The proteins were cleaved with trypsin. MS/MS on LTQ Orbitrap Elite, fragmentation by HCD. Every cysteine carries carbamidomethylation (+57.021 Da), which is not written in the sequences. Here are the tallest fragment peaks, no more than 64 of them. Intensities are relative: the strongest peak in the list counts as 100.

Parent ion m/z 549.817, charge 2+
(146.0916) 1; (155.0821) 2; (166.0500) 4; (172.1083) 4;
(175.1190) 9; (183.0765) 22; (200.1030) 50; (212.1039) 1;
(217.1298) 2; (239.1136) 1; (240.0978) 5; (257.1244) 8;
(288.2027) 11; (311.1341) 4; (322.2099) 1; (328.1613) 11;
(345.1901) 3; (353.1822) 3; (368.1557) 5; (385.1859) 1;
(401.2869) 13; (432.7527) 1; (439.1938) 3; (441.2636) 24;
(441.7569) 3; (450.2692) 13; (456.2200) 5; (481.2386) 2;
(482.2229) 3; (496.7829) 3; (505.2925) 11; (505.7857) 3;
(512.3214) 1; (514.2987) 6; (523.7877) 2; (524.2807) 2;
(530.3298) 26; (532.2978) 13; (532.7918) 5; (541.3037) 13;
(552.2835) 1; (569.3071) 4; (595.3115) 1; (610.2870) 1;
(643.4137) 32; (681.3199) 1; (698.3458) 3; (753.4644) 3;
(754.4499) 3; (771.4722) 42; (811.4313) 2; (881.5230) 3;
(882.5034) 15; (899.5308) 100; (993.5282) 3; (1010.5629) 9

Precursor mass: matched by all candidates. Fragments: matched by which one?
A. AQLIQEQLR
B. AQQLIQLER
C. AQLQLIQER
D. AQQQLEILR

Choice D, AQQQLEILR.

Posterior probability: 0.99
Interpreted peaks:
m/z 175.12: y1
m/z 288.20: y2
m/z 401.29: y3
m/z 530.33: y4
m/z 643.41: y5
m/z 322.21: y5(2+)
m/z 771.47: y6
m/z 899.53: y7
m/z 450.27: y7(2+)
m/z 514.30: y8(2+)
m/z 200.10: b2
m/z 328.16: b3
m/z 456.22: b4
m/z 569.31: b5
m/z 698.35: b6
m/z 811.43: b7
m/z 512.32: y4-H2O
m/z 753.46: y6-H2O
m/z 754.45: y6-NH3
m/z 881.52: y7-H2O
m/z 882.50: y7-NH3
m/z 441.26: y7-H2O(2+)
m/z 441.76: y7-NH3(2+)
m/z 1010.56: y8-NH3
m/z 505.29: y8-H2O(2+)
m/z 505.79: y8-NH3(2+)
m/z 183.08: b2-NH3
m/z 311.13: b3-NH3
m/z 439.19: b4-NH3
m/z 552.28: b5-NH3
m/z 681.32: b6-NH3
m/z 172.11: a2
m/z 541.30: p-NH3(2+)
m/z 257.12: int. QQ
m/z 385.19: int. QQQ